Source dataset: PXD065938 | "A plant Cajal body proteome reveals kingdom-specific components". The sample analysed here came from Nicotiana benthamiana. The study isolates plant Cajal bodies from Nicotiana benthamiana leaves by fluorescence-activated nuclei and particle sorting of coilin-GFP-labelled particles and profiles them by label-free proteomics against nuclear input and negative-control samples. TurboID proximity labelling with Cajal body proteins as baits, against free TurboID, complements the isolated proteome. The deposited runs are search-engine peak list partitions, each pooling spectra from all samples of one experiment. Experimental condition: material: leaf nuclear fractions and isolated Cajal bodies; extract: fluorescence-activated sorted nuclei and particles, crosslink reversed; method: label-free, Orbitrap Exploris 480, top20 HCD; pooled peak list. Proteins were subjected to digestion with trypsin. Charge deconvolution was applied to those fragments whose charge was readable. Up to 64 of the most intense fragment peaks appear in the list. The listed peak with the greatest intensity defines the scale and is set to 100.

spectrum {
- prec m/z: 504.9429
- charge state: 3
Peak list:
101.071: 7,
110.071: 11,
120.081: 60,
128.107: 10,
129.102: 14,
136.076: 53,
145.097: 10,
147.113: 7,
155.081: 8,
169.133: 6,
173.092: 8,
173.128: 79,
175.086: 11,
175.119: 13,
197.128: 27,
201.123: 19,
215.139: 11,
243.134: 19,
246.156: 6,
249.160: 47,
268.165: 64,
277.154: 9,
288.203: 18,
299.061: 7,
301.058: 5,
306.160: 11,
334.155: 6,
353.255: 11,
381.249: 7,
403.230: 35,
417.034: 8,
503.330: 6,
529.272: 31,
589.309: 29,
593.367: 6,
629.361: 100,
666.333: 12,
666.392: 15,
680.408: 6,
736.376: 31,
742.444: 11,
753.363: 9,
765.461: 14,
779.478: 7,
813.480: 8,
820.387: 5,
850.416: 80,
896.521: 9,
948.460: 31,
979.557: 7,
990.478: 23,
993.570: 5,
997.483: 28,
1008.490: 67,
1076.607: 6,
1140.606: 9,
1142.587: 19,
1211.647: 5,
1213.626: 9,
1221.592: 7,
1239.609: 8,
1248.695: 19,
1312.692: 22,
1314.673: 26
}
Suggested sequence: not identified
Observed mass: 1511.807 Da